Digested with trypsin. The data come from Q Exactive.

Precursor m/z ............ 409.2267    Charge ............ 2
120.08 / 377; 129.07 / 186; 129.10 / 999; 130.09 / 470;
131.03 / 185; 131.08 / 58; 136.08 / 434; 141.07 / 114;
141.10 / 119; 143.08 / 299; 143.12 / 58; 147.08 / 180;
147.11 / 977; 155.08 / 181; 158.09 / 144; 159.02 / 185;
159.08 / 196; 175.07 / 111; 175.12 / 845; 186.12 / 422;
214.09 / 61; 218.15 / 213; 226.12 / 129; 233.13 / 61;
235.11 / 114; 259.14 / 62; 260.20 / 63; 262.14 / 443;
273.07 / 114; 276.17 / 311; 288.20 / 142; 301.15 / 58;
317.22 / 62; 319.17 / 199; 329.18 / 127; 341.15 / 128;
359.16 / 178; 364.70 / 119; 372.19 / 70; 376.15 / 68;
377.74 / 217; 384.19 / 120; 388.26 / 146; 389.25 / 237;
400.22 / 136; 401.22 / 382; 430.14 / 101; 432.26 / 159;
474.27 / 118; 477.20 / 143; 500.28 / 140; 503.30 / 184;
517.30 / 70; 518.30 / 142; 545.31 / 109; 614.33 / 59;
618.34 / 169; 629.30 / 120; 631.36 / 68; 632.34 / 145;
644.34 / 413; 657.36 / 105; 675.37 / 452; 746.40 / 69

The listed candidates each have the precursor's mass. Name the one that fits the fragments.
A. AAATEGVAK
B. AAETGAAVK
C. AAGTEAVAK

Answer: C
Tally of matched b and y ions: 6 for A, 6 for B and 10 for C.

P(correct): 0.99
Peak annotations:
mz,ion
129.10,y1-H2O
130.09,y1-NH3
143.08,b2
147.11,y1
218.15,y2
301.15,b4
317.22,y3
329.18,y7-H2O 2+
359.16,int. AGTE
364.70,y8-H2O 2+
388.26,y4
400.22,prec-H2O 2+
517.30,y5
618.34,y6
657.36,y7-H2O
675.37,y7
746.40,y8